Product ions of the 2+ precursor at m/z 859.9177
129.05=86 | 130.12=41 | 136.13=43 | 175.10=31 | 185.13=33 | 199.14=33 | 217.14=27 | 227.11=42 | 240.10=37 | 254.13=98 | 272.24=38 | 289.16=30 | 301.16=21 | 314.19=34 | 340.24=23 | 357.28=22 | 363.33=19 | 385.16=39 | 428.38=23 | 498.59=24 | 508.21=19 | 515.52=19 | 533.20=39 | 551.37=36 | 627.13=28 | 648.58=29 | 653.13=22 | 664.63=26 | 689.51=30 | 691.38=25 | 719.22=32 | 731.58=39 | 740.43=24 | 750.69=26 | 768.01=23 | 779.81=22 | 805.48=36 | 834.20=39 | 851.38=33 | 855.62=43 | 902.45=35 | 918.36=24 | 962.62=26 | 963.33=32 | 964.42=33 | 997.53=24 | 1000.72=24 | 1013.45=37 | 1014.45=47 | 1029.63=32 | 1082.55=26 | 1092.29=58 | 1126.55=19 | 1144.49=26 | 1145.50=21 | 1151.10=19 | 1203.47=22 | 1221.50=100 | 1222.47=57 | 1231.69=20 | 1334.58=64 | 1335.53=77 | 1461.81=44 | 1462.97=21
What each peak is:
| m/z | ion |
|---|---|
| 175.10 | y1 +R |
| 289.16 | y2 +N |
| 533.20 | y4 +MI |
| 719.22 | y6 +GE |
| 834.20 | y7 +D |
| 963.33 | y8 +E |
| 1092.29 | y9 +E |
| 1221.50 | y10 +E |
| 1334.58 | y11 +L |
| 272.24 | b3 +ASL |
| 385.16 | b4 +L |
| 627.13 | b6 +LE |
| 1203.47 | y10-H2O |
| 254.13 | b3-H2O |
| 357.28 | a4 |
| 1222.47 | y10 M+1 |
Candidate peptides:
1. ASLLLEEEDGEMINR (very high, 99%)
Modifications: none
Elemental formula: C71H119N19O28S
Monoisotopic mass: 1717.8193 Da
Intensity explained: 33%
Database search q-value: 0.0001
Precursor neutral mass: 1717.821 Da
Stretches of unproven order: A1-L3, G10-E11, M12-I13

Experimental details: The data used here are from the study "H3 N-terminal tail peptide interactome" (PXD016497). The material is from Xenopus laevis. enzyme=trypsin. Precursors were fragmented using HCD; instrument: Orbitrap Fusion. Fragment tolerance: 0.5 m/z.